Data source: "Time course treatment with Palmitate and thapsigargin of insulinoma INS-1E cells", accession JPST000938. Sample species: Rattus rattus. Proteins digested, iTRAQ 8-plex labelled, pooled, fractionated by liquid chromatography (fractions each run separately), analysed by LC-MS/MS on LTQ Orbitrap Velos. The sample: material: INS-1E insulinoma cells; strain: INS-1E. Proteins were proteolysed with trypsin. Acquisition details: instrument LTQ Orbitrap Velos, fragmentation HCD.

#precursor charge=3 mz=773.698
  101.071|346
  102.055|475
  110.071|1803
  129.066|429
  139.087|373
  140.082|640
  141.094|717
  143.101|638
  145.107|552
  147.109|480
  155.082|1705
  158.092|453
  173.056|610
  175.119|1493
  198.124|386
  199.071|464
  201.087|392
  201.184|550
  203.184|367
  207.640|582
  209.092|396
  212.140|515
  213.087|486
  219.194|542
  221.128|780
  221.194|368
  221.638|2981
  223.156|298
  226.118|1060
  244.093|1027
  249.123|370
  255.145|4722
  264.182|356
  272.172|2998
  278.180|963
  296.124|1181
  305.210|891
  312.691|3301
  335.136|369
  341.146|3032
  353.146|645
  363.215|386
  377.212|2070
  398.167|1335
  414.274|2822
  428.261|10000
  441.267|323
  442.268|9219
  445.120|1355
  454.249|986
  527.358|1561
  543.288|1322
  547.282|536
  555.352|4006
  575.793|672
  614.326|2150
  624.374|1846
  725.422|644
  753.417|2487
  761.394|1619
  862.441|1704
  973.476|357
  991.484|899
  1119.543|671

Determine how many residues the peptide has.
A total of 19 residues.

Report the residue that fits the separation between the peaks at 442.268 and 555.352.
Taking the difference yields 113.084, in agreement with leucine or isoleucine (L/I), residue mass 113.084.

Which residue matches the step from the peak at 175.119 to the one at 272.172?
gap=97.053; residue=proline (P); residue mass=97.053

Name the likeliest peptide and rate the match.
[iTRAQ8plex]-HLC[Carbamidomethyl]EPGADGSETFADGVPR
Assignment confidence: 90%

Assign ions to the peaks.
{"internal GA-CO": 101.071, "Imm-E": 102.055, "Imm-H": 110.071, "internal GA": 129.066, "internal PG": 155.082, "y(1)-NH3": 158.092, "internal DG": 173.056, "y(1)": 175.119, "internal TF-CO": 221.128, "b(1) 2+": 221.638, "internal PGA": 226.118, "internal GAD": 244.093, "internal TF": 249.123, "y(2)-NH3": 255.145, "y(2)": 272.172, "b(2) 2+": 278.180, "cleaved tag": 305.210, "internal PGAD": 341.146, "internal PGADG": 398.167, "a(1)": 414.274, "y(4)": 428.261, "b(1)": 442.268, "a(2)": 527.358, "y(5)": 543.288, "b(2)": 555.352, "y(6)": 614.326, "y(7)": 761.394, "y(8)": 862.441, "y(9)-H2O": 973.476, "y(9)": 991.484}

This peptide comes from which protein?
Chromodomain helicase DNA binding protein 3 (Chd3, A0A8I6GIY0, Rattus norvegicus), residues 1517 to 1535 (not unique: other genes encoding it, 2).

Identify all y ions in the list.
y1, y2, y4, y5, y6, y7, y8 and y9.

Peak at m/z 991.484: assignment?
m/z 991.484 corresponds to y(9), i.e. the last 9 residues (ETFADGVPR), charge 1+.